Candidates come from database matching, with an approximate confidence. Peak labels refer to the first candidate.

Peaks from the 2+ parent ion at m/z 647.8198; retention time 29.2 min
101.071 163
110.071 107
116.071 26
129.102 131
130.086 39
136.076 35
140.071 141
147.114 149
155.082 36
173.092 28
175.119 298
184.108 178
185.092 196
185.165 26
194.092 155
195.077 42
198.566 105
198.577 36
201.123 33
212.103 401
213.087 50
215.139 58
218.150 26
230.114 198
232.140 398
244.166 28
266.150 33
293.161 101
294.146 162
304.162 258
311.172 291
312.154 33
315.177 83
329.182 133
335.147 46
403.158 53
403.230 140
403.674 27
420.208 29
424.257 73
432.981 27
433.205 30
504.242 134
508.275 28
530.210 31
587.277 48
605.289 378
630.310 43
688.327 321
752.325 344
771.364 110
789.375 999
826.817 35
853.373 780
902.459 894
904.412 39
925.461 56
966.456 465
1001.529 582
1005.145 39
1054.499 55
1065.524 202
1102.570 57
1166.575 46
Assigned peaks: 789.38 -> y7-CH4SO, 902.46 -> y8-CH4SO, 853.37 -> y7, 1001.53 -> y9-CH4SO, 966.46 -> y8, 212.10 -> b2-H2O, 605.29 -> y5, 752.33 -> y6, 688.33 -> y6-CH4SO, 175.12 -> y1, 311.17 -> b3-H2O, 304.16 -> y2, 1065.52 -> y9, 230.11 -> b2, 101.07 -> a1, 294.15 -> y5-H2O^2, 504.24 -> y4, 329.18 -> b3, 424.26 -> b4-H2O, 215.14 -> int LT, 1102.57 -> y10-CH4SO, 213.09 -> b2-NH3, 587.28 -> y5-H2O, 1166.58 -> y10, 155.08 -> int TA-H2O, 312.15 -> b3-NH3, 201.12 -> int TV, 433.21 -> y3, 173.09 -> int TA
Peptide: QTVLTM(+15.99)TAEER (prob. 0.99)
PTMs: oxidation on M6
Monoisotopic mass: 1293.6235 Da
Precursor mass error: +1.2 ppm
Explained intensity: 73%
Neutral mass: 1293.625 Da
Stretches of unproven order: none

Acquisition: Sample origin: Schistosoma mansoni. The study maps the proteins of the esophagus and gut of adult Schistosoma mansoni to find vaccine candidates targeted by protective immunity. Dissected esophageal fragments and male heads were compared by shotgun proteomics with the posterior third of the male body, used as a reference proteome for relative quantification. Recorded for this sample: material: esophageal fragment; time: adult, 45 days after mouse infection. The proteins underwent trypsin digestion.